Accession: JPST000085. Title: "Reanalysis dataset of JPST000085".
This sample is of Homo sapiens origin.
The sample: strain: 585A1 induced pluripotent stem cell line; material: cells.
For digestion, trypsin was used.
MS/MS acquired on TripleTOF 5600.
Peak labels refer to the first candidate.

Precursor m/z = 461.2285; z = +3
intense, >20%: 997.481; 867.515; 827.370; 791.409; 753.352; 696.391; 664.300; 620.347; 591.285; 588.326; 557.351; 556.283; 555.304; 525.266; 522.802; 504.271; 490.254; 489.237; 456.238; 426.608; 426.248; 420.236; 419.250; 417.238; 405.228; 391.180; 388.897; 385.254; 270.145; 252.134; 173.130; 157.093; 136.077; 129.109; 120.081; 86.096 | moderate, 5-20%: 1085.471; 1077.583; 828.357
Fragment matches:
* 391.180 = y3
* 504.271 = y4
* 664.300 = y5
* 827.370 = y6
* 997.481 = y8
* 591.285 = y10++
* 456.238 = b5
* 555.304 = b6
* 173.130 = a2
* 86.096 = imm L/I
* 136.077 = imm Y
Putative peptide: SLPSAVYC(cam)IEDK
Confidence in the match: 99%
Elemental formula: C60H96N14O21S
Monoisotopic mass: 1380.6595 Da
Share of listed intensity explained: 34%
Backbone bonds with an ion: 7 of 11
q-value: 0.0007